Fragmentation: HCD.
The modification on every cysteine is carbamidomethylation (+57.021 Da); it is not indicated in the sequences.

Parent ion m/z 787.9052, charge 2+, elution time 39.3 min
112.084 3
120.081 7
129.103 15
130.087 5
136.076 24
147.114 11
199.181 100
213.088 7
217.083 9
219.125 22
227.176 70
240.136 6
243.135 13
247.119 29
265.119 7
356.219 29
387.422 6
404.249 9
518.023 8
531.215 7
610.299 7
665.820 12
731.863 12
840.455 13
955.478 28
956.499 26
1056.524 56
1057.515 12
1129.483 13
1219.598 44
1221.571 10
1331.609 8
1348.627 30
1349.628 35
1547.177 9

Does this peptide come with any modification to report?
None to report.

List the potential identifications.
LLEYTDSSYVEKK [0.99]

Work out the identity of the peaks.
147.114: y1; 404.249: y3; 840.455: y7; 955.478: y8; 1056.524: y9; 1219.598: y10; 610.299: y10^2; 1348.627: y11; 227.176: b2; 356.219: b3; 129.103: y1-18; 130.087: y1-17; 1331.609: y11-17; 665.820: y11-18^2; 199.181: a2; 217.083: internal-TD; 243.135: internal-LE; 265.119: internal-YT; 136.076: imm Y; 1349.628: y11 isotope

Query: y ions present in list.
y1, y3, y7, y8, y9, y10 and y11.